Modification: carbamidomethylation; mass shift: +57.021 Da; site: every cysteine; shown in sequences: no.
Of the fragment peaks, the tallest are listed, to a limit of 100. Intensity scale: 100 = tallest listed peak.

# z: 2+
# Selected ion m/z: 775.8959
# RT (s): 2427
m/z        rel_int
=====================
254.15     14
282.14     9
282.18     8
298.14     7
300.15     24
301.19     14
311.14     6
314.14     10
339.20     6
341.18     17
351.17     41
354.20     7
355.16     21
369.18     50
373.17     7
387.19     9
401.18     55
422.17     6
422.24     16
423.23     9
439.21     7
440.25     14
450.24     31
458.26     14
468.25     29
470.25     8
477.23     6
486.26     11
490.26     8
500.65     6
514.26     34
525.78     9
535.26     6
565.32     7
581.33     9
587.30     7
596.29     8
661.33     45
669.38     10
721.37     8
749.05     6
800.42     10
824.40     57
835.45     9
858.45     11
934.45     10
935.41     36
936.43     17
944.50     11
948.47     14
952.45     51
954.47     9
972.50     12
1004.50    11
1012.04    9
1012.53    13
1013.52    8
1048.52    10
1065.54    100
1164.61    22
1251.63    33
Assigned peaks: 314.14 [y3 +THG], 401.18 [y4 +S], 514.26 [y5 +I], 661.33 [y6 +F], 824.40 [y7 +Y], 952.45 [y8 +Q], 1065.54 [y9 +L], 1164.61 [y10 +V], 1251.63 [y11 +S], 300.15 [b3 +EGL], 387.19 [b4 +S], 486.26 [b5 +V], 934.45 [y8-H2O], 935.41 [y8-NH3], 1048.52 [y9-NH3], 282.14 [b3-H2O], 369.18 [b4-H2O], 468.25 [b5-H2O], 581.33 [b6-H2O], 458.26 [a5], 311.14 [YF internal]
Putative IDs:
1. EGLSVLQYFISTHG (0.99)
Elemental formula: C71H107N17O22; Calculated monoisotopic mass: 1549.7777 Da; Precursor mass error: -0.3 ppm; Intensity explained: 58%; Backbone bonds with an ion: 9 of 13; Precursor neutral mass: 1549.777 Da; Peptide ends: one end was not made by the enzyme; Residues the ladder does not order: E1-L3, T12-G14

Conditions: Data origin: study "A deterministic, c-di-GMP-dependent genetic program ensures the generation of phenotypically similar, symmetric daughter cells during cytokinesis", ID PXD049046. The sample was sourced from Myxococcus xanthus. Sample conditions: material: cells; treatment: biotin 100 µM and cephalexin 35 µg/ml; time: 4 h; medium: 1% CTT liquid medium; extract: streptavidin enrichment of biotinylated proteins, on-bead tryptic digest. Protease: trypsin. Fragment spectra were generated by HCD and measured on Orbitrap Exploris 480.